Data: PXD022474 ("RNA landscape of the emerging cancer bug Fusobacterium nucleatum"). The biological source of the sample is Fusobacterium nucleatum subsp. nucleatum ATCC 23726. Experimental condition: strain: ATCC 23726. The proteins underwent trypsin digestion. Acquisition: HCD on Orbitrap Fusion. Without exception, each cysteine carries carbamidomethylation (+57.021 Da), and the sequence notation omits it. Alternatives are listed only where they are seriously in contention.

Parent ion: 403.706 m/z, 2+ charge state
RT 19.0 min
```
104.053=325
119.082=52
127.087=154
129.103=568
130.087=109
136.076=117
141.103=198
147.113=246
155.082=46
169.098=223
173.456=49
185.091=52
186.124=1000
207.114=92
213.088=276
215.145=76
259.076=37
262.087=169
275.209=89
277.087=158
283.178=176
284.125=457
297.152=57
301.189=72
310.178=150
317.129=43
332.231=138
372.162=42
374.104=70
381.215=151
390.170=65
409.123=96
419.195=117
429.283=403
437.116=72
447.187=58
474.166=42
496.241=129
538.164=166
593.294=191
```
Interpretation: NVPDAYK (prob. 99%)
Monoisotopic mass: 805.3970 Da; Bonds covered: 5 of 6
Ions assigned: y1-H2O 129.10 | y1-NH3 130.09 | imm(Y) 136.08 | y1 147.11 | a2 186.12 | a3 283.18 | internal PDA 284.13 | y5++ 297.15 | y2 310.18 | y3 381.22 | internal PDAY 447.19 | y4 496.24 | y5 593.29
Probably mixed in: TCM(+15.99)ELMPGKK/3 at m/z 404.19, with b2 262.09 | y2 275.21 | y3 332.23 | b3 409.12 | y4 429.28 | b4 538.16